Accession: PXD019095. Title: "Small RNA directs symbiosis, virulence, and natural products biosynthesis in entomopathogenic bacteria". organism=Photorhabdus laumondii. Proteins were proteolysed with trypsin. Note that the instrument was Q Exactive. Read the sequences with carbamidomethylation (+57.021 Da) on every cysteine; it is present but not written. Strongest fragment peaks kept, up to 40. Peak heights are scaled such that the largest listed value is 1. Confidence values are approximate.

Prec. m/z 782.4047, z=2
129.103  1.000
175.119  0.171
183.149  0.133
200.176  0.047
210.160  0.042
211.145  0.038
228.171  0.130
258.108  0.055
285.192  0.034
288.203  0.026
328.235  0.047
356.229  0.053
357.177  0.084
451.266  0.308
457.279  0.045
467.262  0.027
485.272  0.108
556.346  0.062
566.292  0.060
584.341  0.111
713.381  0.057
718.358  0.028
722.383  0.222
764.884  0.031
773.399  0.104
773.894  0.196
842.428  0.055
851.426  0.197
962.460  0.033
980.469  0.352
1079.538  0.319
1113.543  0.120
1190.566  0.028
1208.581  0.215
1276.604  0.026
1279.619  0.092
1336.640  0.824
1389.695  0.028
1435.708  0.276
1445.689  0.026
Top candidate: KVGAEVEEGVDYIR (confidence 0.99)
Elemental formula: C68H110N18O24
Theoretical neutral mass: 1562.7940 Da
Mass error: +0.5 ppm
Share of listed intensity explained: 80%
Bonds covered: 12 of 13
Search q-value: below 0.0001
Residues whose order the peaks leave open: G9-V10
Peak assignments: y1 at 175.119, a2 at 200.176, b2-H2O at 210.160, b2-NH3 at 211.145, b2 at 228.171, int. GAE at 258.108, b3 at 285.192, y2 at 288.203, a4 at 328.235, b4 at 356.229, int. VGAE at 357.177, y3 at 451.266, a5 at 457.279, b5-H2O at 467.262, b5 at 485.272, a6 at 556.346, y4 at 566.292, b6 at 584.341, b7 at 713.381, y13++ at 718.358, y6 at 722.383, precursor-H2O++ at 773.399, precursor-NH3++ at 773.894, b8 at 842.428, y7 at 851.426, y8-H2O at 962.460, y8 at 980.469, y9 at 1079.538, b11 at 1113.543, y10-H2O at 1190.566, y10 at 1208.581, b12 at 1276.604, y11 at 1279.619, y12 at 1336.640, b13 at 1389.695, y13 at 1435.708